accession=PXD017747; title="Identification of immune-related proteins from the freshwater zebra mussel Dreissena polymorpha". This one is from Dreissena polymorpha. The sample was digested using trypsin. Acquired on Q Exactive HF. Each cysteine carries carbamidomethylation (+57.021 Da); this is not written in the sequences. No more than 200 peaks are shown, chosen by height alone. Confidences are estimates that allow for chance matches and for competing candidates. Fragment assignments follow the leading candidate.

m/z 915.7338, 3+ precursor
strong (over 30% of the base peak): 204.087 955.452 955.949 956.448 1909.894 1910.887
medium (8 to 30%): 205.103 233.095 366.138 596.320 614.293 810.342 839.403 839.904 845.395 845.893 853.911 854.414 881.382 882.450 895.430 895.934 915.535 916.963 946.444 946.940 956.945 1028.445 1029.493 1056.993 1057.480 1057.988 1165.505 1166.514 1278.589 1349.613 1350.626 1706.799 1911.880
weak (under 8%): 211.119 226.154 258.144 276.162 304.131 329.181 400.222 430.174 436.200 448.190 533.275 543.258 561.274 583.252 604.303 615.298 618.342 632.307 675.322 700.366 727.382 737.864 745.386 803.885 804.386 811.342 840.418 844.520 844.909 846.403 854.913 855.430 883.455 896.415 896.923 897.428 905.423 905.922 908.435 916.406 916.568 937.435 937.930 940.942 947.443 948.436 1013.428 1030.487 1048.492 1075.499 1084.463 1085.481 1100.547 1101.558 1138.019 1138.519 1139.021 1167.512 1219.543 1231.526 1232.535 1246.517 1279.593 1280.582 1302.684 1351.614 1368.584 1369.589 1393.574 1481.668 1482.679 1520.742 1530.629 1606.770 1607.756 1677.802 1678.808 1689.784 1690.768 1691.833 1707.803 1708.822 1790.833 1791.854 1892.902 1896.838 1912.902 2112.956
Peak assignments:
276.16 y2
436.20 y3
1075.50 y9
737.86 y14^2
233.10 b2
304.13 b3
448.19 b5
561.27 b6
632.31 b7
745.39 b8
882.45 b9
1100.55 b11
1057.48 y9-H2O
430.17 b5-H2O
543.26 b6-H2O
614.29 b7-H2O
727.38 b8-H2O
205.10 a2
533.28 a6
204.09 HexNAc oxonium
366.14 HexHexNAc oxonium
853.91 Y0^2
955.45 Y1^2
1056.99 Y2^2
1138.02 Y3^2
1706.80 Y0
1909.89 Y1
2112.96 Y2
258.14 SGL internal
329.18 ASGL internal
615.30 b7-H2O isotope
854.41 Y0^2 isotope
854.91 Y0^2 2nd isotope
883.46 b9 isotope
955.95 Y1^2 isotope
956.45 Y1^2 2nd isotope
956.95 Y1^2 3rd isotope
1101.56 b11 isotope
1138.52 Y3^2 isotope
1139.02 Y3^2 2nd isotope
1707.80 Y0 isotope
1910.89 Y1 isotope
1911.88 Y1 2nd isotope
Putative IDs:
* TMASGLALHFAGNCTR, glycosylated (about 1038 Da of glycan, composition uncertain)	fairly confident